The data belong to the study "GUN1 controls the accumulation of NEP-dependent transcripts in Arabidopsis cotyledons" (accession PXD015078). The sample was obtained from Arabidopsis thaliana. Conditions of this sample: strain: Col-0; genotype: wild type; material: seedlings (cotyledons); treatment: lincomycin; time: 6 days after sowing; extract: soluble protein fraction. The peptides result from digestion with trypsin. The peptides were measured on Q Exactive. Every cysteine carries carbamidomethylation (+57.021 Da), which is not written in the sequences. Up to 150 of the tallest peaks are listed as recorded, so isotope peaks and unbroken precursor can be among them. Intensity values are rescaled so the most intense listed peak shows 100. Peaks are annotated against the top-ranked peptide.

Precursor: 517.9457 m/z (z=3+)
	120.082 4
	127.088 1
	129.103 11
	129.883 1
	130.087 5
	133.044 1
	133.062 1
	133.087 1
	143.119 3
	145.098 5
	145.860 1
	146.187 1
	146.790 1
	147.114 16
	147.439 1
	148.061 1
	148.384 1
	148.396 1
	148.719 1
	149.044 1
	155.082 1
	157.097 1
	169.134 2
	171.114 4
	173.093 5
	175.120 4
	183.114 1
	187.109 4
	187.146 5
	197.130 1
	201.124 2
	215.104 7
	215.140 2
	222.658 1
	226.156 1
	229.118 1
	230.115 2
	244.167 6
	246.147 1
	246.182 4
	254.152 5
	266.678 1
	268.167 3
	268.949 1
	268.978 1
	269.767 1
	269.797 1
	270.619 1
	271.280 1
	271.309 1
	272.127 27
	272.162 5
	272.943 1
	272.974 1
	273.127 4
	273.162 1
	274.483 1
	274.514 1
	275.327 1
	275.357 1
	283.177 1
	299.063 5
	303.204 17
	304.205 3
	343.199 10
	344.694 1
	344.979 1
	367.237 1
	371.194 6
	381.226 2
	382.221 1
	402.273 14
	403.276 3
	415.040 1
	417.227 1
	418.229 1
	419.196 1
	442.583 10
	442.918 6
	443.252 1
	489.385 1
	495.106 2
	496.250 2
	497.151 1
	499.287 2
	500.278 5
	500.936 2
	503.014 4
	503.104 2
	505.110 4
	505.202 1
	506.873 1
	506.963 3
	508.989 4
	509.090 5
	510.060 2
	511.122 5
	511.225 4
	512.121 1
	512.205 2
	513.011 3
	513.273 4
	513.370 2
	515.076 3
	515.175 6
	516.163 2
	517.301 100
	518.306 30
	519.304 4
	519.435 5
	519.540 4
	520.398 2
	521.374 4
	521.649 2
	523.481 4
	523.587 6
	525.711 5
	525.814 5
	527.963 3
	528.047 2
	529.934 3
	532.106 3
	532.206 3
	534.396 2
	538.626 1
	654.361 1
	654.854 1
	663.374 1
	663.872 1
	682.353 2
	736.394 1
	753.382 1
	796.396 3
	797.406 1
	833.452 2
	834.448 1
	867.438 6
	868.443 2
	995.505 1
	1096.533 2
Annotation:
* 147.114 = y(1) +K
* 244.167 = y(2) +P
* 381.226 = y(3) +H
* 496.250 = y(4) +D
* 682.353 = y(6) +SV
* 796.396 = y(7) +N
* 867.438 = y(8) +A
* 995.505 = y(9) +Q
* 1096.533 = y(10) +T
* 173.093 = b(2) +AT
* 343.199 = b(4) +LG
* 129.103 = y(1)-H2O
* 130.087 = y(1)-NH3
* 226.156 = y(2)-H2O
* 155.082 = b(2)-H2O
* 268.167 = b(3)-H2O
* 145.098 = a(2)
* 797.406 = y(7) 13C
* 868.443 = y(8) 13C
Candidate: ATLGLTQANSVDHPK, high
Modified residues: none; Molecular formula: C66H110N20O23; Monoisotopic mass: 1550.8053 Da; Share of listed intensity explained: 15%; Measured neutral mass: 1550.815 Da; Specificity: one end was not made by the enzyme